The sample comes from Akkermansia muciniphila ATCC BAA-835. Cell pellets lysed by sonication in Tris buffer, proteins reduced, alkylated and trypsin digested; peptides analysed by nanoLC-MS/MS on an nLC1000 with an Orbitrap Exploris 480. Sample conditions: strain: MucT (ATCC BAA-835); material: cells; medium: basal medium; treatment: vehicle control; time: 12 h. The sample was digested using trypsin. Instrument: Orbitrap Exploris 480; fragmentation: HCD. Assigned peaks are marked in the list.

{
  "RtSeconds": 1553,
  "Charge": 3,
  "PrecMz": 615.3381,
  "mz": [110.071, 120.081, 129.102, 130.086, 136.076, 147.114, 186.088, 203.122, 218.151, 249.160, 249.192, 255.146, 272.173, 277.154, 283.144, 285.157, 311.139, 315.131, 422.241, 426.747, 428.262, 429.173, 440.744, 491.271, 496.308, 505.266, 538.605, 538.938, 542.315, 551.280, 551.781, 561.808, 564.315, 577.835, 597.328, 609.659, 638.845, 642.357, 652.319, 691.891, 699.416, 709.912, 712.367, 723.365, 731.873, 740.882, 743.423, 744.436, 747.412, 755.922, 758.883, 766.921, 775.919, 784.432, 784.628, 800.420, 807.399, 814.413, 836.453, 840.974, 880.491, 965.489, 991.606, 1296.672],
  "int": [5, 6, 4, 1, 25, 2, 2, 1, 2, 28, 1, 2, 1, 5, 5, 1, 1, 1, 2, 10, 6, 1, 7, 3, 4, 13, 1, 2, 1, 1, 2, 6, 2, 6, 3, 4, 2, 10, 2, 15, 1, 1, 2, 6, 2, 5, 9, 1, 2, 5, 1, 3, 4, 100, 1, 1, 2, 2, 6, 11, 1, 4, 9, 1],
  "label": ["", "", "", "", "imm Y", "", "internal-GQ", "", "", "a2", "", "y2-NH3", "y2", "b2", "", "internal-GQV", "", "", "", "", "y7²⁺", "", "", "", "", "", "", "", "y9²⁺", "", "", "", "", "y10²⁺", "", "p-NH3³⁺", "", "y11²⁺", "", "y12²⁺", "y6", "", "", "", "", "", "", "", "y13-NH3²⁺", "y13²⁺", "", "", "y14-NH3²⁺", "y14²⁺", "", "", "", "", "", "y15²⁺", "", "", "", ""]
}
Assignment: YIGQVEAIDRVTVQPR
Match confidence: firm, 99%
Mods: none; Molecular formula: C81H134N24O25; Matched intensity: 61%; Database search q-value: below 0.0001; Taxon: Akkermansia muciniphila; Precursor neutral mass: 1842.992 Da